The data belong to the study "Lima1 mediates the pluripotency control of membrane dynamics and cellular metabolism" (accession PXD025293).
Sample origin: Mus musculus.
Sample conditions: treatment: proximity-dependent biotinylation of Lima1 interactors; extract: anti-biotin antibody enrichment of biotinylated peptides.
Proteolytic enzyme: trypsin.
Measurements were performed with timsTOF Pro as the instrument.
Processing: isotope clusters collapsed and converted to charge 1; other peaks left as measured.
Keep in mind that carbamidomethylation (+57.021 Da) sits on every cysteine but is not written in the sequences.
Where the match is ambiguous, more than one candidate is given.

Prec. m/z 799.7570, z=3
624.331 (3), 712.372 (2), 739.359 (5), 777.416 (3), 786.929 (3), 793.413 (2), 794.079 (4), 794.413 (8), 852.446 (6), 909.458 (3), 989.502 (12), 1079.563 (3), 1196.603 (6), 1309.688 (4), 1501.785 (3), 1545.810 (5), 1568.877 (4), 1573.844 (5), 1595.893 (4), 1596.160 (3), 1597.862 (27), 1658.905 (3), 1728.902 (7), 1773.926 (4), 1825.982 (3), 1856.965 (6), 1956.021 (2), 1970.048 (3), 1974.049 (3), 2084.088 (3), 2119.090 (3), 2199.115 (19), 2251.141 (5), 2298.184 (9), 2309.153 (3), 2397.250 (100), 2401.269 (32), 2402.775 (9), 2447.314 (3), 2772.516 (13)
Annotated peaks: precursor at 2397.250; y18 at 2199.115; y8 at 989.502; y19 at 2298.184; precursor-NH3³⁺+i at 794.413; y14 at 1728.902; b10 at 1196.603; y15 at 1856.965; y7 at 852.446; y13-H2O at 1573.844; b19 at 2251.141; b13 at 1545.810; y6 at 739.359; b11 at 1309.688; b15 at 1773.926; precursor-NH3³⁺ at 794.079; b14 at 1658.905; y5 at 624.331; b18-H2O at 2119.090; b17 at 1974.049; y16 at 1970.048; y17 at 2084.088; b17-H2O at 1956.021
Peptide candidates: {"VVDNLQHLYNLVHLDLSYNK": "firm"}
Modifications: none; Elemental formula: C109H169N29O32; Monoisotopic mass: 2396.2488 Da; Matched intensity: 65%; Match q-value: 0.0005; Source protein: Nischarin (Nisch, Q80TM9); Species: Mus musculus; Measured neutral mass: 2396.249 Da; Residues the ladder does not order: H7-N10, L16-S17, Y18-N19